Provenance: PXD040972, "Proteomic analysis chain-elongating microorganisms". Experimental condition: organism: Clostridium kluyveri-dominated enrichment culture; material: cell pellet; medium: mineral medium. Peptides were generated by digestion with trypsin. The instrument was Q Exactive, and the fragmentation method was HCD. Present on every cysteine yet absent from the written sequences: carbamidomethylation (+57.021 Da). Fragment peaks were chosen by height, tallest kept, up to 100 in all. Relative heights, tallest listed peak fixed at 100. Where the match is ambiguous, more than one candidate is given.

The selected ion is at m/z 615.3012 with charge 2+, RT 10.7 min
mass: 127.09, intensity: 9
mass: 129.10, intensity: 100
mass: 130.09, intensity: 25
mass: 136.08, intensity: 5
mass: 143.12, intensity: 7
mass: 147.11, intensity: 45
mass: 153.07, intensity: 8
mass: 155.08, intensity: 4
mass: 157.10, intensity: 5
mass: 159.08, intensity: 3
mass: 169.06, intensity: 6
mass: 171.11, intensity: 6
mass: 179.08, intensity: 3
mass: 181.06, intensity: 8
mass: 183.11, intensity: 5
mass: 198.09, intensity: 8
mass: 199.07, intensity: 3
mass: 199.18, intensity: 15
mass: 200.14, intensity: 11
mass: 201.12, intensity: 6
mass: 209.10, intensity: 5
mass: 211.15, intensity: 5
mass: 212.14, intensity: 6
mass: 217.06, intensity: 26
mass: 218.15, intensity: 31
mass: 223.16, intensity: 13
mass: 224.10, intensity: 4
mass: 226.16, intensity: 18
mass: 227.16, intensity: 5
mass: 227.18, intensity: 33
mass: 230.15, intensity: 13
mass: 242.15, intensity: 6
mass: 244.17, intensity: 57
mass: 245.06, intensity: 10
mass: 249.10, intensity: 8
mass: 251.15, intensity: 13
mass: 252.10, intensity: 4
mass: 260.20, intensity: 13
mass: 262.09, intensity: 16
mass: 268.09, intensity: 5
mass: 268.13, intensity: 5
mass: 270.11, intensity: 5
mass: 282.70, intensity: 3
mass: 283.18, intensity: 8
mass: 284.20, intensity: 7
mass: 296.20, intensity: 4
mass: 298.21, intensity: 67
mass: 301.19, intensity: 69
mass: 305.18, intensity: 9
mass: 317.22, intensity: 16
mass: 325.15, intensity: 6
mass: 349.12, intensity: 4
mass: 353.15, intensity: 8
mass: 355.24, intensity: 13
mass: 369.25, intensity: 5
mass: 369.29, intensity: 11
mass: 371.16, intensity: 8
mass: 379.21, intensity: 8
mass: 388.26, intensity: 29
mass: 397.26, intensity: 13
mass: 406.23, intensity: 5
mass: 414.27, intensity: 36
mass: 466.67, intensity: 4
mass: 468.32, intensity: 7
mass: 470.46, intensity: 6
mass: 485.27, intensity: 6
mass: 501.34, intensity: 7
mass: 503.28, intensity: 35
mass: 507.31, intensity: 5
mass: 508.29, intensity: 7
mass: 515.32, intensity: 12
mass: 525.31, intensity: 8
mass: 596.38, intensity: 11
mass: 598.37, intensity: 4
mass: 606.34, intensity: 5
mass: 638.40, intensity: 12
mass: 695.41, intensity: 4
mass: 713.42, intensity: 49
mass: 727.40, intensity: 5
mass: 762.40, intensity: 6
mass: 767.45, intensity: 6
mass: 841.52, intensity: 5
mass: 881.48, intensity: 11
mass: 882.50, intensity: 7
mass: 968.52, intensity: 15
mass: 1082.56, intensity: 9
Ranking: {"M(+15.99)NSNEIQHIK": "99%"}
Chemical formula: C50H84N16O18S
Calculated mass: 1228.5870 Da
Error: +0.7 ppm
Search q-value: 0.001
Precursor neutral mass: 1228.588 Da
Annotated peaks: {"147.11": "y1", "260.20": "y2", "397.26": "y3", "525.31": "y4", "638.40": "y5", "767.45": "y6", "881.48": "y7", "968.52": "y8", "1082.56": "y9", "262.09": "b2", "349.12": "b3", "129.10": "y1-H2O", "130.09": "y1-NH3", "508.29": "y4-NH3", "198.09": "b2-CH4SO", "245.06": "b2-NH3"}